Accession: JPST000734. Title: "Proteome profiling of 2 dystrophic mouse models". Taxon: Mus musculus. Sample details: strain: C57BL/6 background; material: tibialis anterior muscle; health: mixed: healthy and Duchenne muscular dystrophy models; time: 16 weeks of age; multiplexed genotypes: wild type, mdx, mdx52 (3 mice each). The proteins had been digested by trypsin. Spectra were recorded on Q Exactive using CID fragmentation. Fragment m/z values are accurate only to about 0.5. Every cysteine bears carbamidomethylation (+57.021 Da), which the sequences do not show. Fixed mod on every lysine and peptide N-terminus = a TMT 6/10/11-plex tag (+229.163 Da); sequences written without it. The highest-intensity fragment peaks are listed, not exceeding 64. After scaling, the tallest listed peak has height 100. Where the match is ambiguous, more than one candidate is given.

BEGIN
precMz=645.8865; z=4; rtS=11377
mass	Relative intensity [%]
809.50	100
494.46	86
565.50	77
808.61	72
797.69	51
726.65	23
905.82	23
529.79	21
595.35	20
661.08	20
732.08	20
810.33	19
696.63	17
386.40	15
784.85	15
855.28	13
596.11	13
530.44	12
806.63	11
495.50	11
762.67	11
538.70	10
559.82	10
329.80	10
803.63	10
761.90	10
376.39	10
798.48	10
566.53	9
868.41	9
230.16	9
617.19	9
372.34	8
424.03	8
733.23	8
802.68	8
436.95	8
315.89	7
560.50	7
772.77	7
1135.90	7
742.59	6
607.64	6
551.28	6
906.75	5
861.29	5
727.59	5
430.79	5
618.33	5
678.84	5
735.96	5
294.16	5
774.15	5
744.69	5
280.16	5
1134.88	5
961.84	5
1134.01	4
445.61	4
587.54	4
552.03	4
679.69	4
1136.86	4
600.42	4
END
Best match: KAITDAAMMAE[+14.0157]ELKK (confidence 0.45); alternatively KAITDAAMMAEE[+14.0157]LKK (confidence 0.40)
The doubt is over which residue is modified.
Annotation (first sequence):
- b2(2+), 329.80
- y1, 376.39
- b3(2+), 386.40
- y3(2+), 424.03
- b4(2+), 436.95
- b5(2+), 494.46
- b6(2+), 529.79
- y5(2+), 559.82
- b7(2+), 565.50
- b1, 587.54
- y6(2+), 595.35
- y7(2+), 661.08
- b9(2+), 696.63
- y8(2+), 726.65
- b10(2+), 732.08
- y9(2+), 761.90
- y10(2+), 797.69
- b11(2+), 803.63
- y11(2+), 855.28
- b12(2+), 868.41
- y12(2+), 905.82